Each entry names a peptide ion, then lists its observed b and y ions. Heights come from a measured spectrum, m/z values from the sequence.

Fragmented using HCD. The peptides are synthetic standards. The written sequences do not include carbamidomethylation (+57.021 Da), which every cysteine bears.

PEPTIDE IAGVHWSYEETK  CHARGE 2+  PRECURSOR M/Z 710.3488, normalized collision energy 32
(147.113) 32 = y1
(185.128) 24 = b2
(242.150) 57 = b3
(248.160) 76 = y2
(341.218) 7 = b4
(377.203) 15 = y3
(478.277) 36 = b5
(506.246) 13 = y4
(522.251) 5 = b9(2+)
(540.243) 100 = y8(2+)
(586.772) 2 = b10(2+)
(589.777) 9 = y9(2+)
(618.288) 38 = y10(2+)
(653.807) 64 = y11(2+)
(664.357) 22 = b6
(669.309) 16 = y5
(751.389) 16 = b7
(756.341) 66 = y6
(914.452) 10 = b8
(942.420) 93 = y7
(1043.495) 27 = b9
(1079.479) 73 = y8
(1172.537) 33 = b10
(1178.548) 2 = y9
(1235.569) 21 = y10
(1273.585) 8 = b11
(1306.606) 9 = y11

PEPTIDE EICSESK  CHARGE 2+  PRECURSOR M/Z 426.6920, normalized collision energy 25
(147.113) 15 = y1
(234.145) 29 = y2
(243.134) 6 = b2
(305.629) 41 = y5(2+)
(362.171) 4 = y6(2+)
(363.187) 12 = y3
(450.219) 66 = y4
(610.250) 100 = y5

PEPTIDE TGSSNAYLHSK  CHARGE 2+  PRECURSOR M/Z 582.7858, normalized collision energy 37
(147.113) 14 = y1
(159.076) 96 = b2
(234.145) 57 = y2
(246.108) 23 = b3
(359.698) 5 = y6(2+)
(371.204) 100 = y3
(416.719) 4 = y7(2+)
(460.235) 4 = y8(2+)
(484.288) 50 = y4
(503.751) 5 = y9(2+)
(518.221) 7 = b6
(532.262) 5 = y10(2+)
(647.351) 54 = y5
(718.388) 53 = y6
(832.431) 40 = y7
(919.463) 31 = y8
(1006.495) 24 = y9
(1063.517) 12 = y10

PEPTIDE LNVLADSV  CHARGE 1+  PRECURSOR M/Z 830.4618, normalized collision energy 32
(205.118) 5 = y2
(228.134) 100 = b2
(320.145) 4 = y3
(327.203) 97 = b3
(391.182) 1 = y4
(440.287) 8 = b4
(504.266) 4 = y5
(511.324) 5 = b5
(603.335) 1 = y6
(626.351) 3 = b6
(713.383) 2 = b7